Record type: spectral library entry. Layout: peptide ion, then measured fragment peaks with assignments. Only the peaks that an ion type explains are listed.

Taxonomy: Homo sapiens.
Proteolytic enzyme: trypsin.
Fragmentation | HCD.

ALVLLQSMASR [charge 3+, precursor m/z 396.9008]
157.135  64.99 a2
158.093  6.87 y1-NH3
175.120  23.51 y1
185.130  49.39 b2
185.166  27.64 int. LV-CO
191.086  6.75 int. SM-CO
199.182  10.73 int. LL-CO
213.161  33.23 int. LV
219.082  4.15 int. SM
227.177  8.12 int. LL
232.619  1.80 y4^2
242.151  7.41 int. LQ
245.126  9.00 y2-NH3
262.153  15.27 y2
284.199  51.61 b3
290.118  2.37 int. SMA
315.180  3.24 y3-H2O
316.163  6.54 y3-NH3
326.245  10.82 int. LVL
331.160  10.60 y6-H2O^2
333.190  73.58 y3
464.231  37.87 y4
482.375  3.27 a5
510.368  7.60 b5
533.252  7.68 y5-H2O
551.265  100.00 y5
661.315  19.37 y6-H2O
662.300  23.21 y6-NH3
679.325  25.66 y6
774.399  13.54 y7-H2O
792.409  23.72 y7
905.489  3.48 y8
How sure: confident, 99%